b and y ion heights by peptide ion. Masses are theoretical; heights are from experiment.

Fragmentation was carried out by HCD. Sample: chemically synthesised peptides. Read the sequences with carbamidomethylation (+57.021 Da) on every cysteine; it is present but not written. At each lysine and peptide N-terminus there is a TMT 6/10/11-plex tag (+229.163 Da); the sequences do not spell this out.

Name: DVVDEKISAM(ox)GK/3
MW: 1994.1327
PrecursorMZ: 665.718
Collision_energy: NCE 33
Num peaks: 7
345.1971 67 b_1
433.2972 33 y_2
572.8344 67 b_6 2+
629.3764 100 b_7 2+
658.3609 100 b_4
669.3968 100 y_8 2+
672.8924 33 b_8 2+

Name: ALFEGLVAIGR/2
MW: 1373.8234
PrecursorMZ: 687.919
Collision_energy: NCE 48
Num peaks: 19
175.1190 54 y_1
232.1404 23 y_2
258.1686 2 y_5 2+
301.2073 91 b_1
345.2245 14 y_3
414.2914 51 b_2
416.2616 14 y_4
515.3300 8 y_5
561.3598 31 b_3
628.4141 2 y_6
685.4355 28 y_7
690.4024 28 b_4
747.4238 100 b_5
814.4781 7 y_8
860.5079 42 b_6
959.5764 9 b_7
961.5466 7 y_9
1030.6134 2 b_8
1074.6306 6 y_10

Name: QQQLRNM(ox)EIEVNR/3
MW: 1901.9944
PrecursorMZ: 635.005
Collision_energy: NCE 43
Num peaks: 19
175.1190 100 y_1
289.1619 16 y_2
315.6821 1 y_5 2+
358.2288 45 b_1
388.2303 53 y_3
442.2692 26 b_5 2+
486.2874 52 b_2
499.2906 14 b_6 2+
517.2729 30 y_4
572.8083 5 b_7 2+
614.3459 92 b_3
630.3569 38 y_5
637.3297 13 b_8 2+
693.8717 2 b_9 2+
727.4300 23 b_4
758.3930 6 b_10 2+
759.3995 22 y_6
807.9272 2 b_11 2+
883.5311 1 b_5

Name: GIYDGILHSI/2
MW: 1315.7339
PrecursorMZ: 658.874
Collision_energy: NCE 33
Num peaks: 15
110.0706 93 immonium H
219.1339 4 y_2
287.1917 2 b_1
356.1928 52 y_3
400.2757 5 b_2
469.2769 7 y_4
549.8109 57 b_8 2+
563.3391 3 b_3
593.3269 49 b_9 2+
639.3824 5 y_6
678.3660 27 b_4
735.3875 29 b_5
848.4716 71 b_6
961.5556 100 b_7
1098.6145 1 b_8